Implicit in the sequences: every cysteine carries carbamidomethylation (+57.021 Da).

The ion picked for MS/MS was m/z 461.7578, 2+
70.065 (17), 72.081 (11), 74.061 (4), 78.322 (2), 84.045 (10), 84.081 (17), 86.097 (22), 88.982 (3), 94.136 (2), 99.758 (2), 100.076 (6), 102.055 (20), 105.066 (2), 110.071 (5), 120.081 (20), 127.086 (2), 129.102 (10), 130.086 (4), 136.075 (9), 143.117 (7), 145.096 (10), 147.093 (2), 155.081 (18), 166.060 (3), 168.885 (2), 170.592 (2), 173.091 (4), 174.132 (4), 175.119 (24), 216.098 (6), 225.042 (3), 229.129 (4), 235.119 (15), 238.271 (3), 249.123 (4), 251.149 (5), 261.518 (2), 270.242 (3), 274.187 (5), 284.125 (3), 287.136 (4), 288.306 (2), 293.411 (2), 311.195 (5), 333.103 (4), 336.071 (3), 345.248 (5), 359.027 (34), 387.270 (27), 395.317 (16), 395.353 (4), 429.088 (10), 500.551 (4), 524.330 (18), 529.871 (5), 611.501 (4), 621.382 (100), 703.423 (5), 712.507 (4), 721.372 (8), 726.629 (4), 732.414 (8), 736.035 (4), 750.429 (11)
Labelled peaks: 70.065 (imm(P)), 72.081 (imm(V)), 74.061 (imm(T)), 84.045 (imm(E-H2O)), 86.097 (imm(L/I)), 102.055 (imm(E)), 110.071 (imm(H)), 145.096 (a2), 155.081 (b2-H2O), 173.091 (b2), 175.119 (y1), 235.119 (internal-PH), 251.149 (internal-HL), 274.187 (y2), 284.125 (b3-H2O), 311.195 (y5 2+), 387.270 (y3), 524.330 (y4), 621.382 (y5), 732.414 (y6-H2O), 750.429 (y6)
Best match: ATEPHLVR
Chance of being right: 99%
Modifications: none
Formula: C40H67N13O12
Precursor mass error: -2.3 ppm
Share of listed intensity explained: 58%
Backbone bonds with an ion: 6 of 7
Observed mass: 921.501 Da

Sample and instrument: The material is from Schistosoma mansoni. Experimental condition: material: esophageal fragment of adult worm; time: adult, 45 days after mouse infection. Protein digestion was performed with trypsin. Note that the instrument was Q Exactive HF.